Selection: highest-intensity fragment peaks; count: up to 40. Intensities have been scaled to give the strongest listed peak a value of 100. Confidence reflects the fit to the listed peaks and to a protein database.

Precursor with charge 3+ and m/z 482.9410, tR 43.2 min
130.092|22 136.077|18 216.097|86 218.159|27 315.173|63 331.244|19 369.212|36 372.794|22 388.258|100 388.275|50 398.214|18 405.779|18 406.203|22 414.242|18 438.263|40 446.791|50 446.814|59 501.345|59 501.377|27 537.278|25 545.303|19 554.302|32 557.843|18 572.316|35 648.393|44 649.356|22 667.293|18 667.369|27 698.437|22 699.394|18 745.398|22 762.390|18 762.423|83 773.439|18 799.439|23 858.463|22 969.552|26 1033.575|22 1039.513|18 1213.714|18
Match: TNVVGTLNM(+15.99)LGLAK
Probability correct: 99%
Modifications: oxidation on M9
Chemical formula: C62H111N17O20S
Theoretical neutral mass: 1445.7912 Da
Matched intensity: 62%
Backbone bonds with an ion: 10 of 13
Measured neutral mass: 1445.801 Da
Residues the ladder does not order: T1-N2, G5-T6, A13-K14
Peak annotations: 218.159 y(2); 331.244 y(3); 388.258 y(4); 501.345 y(5); 648.393 y(6); 762.423 y(7); 438.263 y(8)++; 1033.575 y(10); 216.097 b(2); 315.173 b(3); 414.242 b(4); 572.316 b(6); 799.439 b(8); 130.092 y(1)-NH3; 698.437 y(7)-CH4SO; 745.398 y(7)-NH3; 858.463 y(8)-NH3; 557.843 y(11)-H2O++; 1213.714 y(12)-H2O; 554.302 b(6)-H2O; 667.369 b(7)-H2O

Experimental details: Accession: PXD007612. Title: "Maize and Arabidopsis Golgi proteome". The study covers Arabidopsis thaliana and Zea mays. For digestion, trypsin was used. Which instrument? TripleTOF 5600.